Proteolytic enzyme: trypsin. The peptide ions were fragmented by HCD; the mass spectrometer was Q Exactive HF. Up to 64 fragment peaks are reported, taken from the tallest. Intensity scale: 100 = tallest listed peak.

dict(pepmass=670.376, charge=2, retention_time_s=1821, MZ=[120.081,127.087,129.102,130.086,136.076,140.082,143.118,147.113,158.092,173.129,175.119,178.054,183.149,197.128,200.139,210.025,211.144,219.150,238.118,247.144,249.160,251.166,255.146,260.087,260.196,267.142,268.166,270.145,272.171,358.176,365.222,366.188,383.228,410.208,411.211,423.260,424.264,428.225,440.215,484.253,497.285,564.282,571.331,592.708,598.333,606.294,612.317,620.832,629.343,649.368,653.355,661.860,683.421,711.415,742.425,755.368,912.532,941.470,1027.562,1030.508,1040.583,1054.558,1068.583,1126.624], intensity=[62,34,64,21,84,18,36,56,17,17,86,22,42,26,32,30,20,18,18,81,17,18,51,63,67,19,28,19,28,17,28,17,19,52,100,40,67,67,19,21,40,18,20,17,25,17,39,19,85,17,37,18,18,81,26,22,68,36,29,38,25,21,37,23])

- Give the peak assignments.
  175.119 (y1 +R); 272.171 (y2 +P); 629.343 (y5 +PPY); 742.425 (y6 +I); 912.532 (y8 +AV); 1027.562 (y9 +D); 1126.624 (y10 +V); 428.225 (b3 +(+57.02)-RVD); 598.333 (b5 +AV); 711.415 (b6 +I); 1068.583 (b9 +PPY); 158.092 (y1-17); 255.146 (y2-17); 612.317 (y5-17); 683.421 (a6); 1040.583 (a9); 661.860 (prec-17^2); 358.176 (int PPY); 136.076 (Imm-Y)

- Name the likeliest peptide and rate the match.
  1) (+57.02)-RVDAVIPPYPR (confidence 0.85)

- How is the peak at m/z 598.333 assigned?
  m/z 598.333 corresponds to b5, i.e. the first 5 residues (RVDAV), charge 1+.